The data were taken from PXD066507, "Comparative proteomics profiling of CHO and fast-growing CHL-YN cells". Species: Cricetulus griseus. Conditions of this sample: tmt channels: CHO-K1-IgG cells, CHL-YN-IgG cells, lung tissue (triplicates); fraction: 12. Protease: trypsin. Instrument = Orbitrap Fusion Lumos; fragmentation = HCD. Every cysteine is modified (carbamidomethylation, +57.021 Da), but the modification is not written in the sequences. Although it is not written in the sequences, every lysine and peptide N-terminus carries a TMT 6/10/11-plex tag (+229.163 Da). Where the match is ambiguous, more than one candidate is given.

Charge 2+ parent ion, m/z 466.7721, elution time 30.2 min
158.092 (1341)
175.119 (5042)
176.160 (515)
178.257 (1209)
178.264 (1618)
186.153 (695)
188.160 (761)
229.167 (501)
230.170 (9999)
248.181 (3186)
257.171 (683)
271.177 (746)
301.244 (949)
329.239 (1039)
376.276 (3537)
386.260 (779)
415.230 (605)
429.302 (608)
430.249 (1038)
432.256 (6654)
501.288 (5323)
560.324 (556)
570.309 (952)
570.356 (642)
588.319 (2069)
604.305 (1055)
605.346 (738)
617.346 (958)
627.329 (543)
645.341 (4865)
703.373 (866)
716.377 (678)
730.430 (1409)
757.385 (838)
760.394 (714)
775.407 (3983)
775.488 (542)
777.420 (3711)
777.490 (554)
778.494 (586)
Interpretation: VGDSGLR, high, 99%
PTMs: only the fixed ones
Chemical formula: C36[13C]4H70N11[15N]O13
Precursor error: +0.7 ppm
Explained intensity: 59%
Backbone bonds with an ion: 6 of 6
Precursor neutral mass: 931.530 Da
Labelled peaks: 158.092 -> y1-NH3, 175.119 -> y1, 230.170 -> whole tag, 271.177 -> y2-NH3, 301.244 -> a1, 329.239 -> b1, 386.260 -> b2, 415.230 -> y4-NH3, 432.256 -> y4, 501.288 -> b3, 560.324 -> a4, 570.309 -> b4-H2O, 588.319 -> b4, 604.305 -> y6, 617.346 -> a5, 627.329 -> b5-H2O, 645.341 -> b5